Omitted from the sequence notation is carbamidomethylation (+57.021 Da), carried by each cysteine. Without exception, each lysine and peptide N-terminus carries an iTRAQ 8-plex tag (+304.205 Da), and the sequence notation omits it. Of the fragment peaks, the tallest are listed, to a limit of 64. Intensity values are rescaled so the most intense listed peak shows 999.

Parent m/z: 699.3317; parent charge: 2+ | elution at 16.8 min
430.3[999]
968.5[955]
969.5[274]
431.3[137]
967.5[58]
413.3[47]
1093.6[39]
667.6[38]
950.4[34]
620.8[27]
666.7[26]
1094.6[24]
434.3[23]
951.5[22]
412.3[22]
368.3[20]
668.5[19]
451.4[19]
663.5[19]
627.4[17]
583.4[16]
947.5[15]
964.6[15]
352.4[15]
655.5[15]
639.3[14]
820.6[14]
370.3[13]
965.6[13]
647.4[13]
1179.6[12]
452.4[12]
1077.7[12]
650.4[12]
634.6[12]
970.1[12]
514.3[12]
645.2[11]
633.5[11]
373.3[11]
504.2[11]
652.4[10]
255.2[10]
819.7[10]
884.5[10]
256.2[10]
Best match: EW[+31.9898]NSDPGTR (prob. 0.40); else none of these (prob. 0.60)
Precursor neutral mass: 1396.649 Da
Peak identities: 430.3 (y4), 968.5 (b5), 969.5 (b5 iso1), 431.3 (y4 iso1), 413.3 (y4-NH3), 950.4 (b5-H2O), 434.3 (b1), 412.3 (y4-H2O)

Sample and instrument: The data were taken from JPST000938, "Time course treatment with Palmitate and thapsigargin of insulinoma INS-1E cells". The sample was prepared from Rattus rattus. Recorded for this sample: material: INS-1E insulinoma cells; strain: INS-1E. Digested with trypsin. Mass spectrometer LTQ Orbitrap Velos, fragmentation CID. Low-resolution MS/MS; allow 0.5 m/z on fragment masses.